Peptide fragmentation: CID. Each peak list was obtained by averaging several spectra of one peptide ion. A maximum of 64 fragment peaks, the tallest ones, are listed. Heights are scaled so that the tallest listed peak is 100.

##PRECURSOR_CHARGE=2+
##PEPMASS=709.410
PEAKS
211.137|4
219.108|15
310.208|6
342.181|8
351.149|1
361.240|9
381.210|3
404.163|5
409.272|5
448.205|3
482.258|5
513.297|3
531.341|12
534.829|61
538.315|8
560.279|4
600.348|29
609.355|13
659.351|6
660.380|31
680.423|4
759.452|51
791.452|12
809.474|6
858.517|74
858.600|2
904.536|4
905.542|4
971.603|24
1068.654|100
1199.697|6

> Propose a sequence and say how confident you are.
AFMPIVVEAVTLK
P(correct): 99%

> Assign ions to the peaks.
361.240 (y3+), 531.341 (y5+), 660.380 (y6+), 759.452 (y7+), 858.517 (y8+), 971.603 (y9+), 1068.654 (y10+), 534.829 (y10++), 1199.697 (y11+), 600.348 (y11++), 219.108 (b2+), 560.279 (b5+), 659.351 (b6+), 211.137 (internal-PI), 310.208 (internal-PIV), 342.181 (internal-MPI), 409.272 (internal-PIVV), 538.315 (internal-PIVVE), 609.355 (internal-PIVVEA)

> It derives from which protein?
Cytochrome c oxidase subunit 2 (COX2, P00412), residues 233 to 245.